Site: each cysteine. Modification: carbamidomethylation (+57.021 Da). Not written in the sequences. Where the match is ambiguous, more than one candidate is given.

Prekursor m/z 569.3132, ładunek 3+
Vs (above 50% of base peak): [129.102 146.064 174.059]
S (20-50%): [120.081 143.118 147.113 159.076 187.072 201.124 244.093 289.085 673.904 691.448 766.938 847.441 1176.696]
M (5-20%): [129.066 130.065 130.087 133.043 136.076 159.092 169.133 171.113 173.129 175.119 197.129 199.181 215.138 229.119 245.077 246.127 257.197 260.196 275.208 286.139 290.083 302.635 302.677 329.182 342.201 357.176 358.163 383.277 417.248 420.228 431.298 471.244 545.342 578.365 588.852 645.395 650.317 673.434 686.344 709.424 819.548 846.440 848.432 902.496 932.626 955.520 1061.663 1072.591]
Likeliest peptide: (ac)-MDAGIDELKLFGVKK
P(correct): 99%
Modified residues: acetylation on the N-terminus
Formula: C77H128N18O23S
Monoisotopic mass: 1704.9120 Da
Cleavages seen: 13 of 14
Organism: Echinococcus multilocularis
Measured neutral mass: 1704.918 Da
Residues whose order the peaks leave open: G12-V13
Ion assignments: 129.102 -> y1-H2O | 146.064 -> a1 | 174.059 -> b1 | 289.085 -> b2 | 244.093 -> DAG internal | 673.904 -> y12^2 | 147.113 -> y1 | 766.938 -> y14^2 | 143.118 -> GI-CO internal | 120.081 -> Imm-F | 201.124 -> ID-CO internal | 159.076 -> DA-CO internal | 1176.696 -> y10 | 187.072 -> DA internal | 691.448 -> y6 | 130.087 -> y1-NH3 | 275.208 -> y2 | 578.365 -> y5 | 709.424 -> y13^2 | 819.548 -> y7 | 431.298 -> y4 | 588.852 -> y10^2 | 229.119 -> ID internal | 358.163 -> IDE internal | 286.139 -> GID internal | 932.626 -> y8 | 171.113 -> GI internal | 645.395 -> y11^2 | 1061.663 -> y9 | 245.077 -> DE internal | 417.248 -> LFGV internal | 357.176 -> DAGI internal | 471.244 -> IDEL internal | 257.197 -> y2-H2O | 129.066 -> AG internal
Probable co-eluting peptide: LLDIECIPVTECLK, 3+, precursor 568.30. Ions: 260.196 -> y2 | 342.201 -> b3 | 420.228 -> y3 | 650.317 -> y5 | 846.440 -> y7

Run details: Biological source: Echinococcus multilocularis. Conditions of this sample: material: metacestode vesicle tissue; method: nanoLC C18, Q Exactive, data-dependent label-free. For digestion, trypsin was used. Fragmentation method: HCD.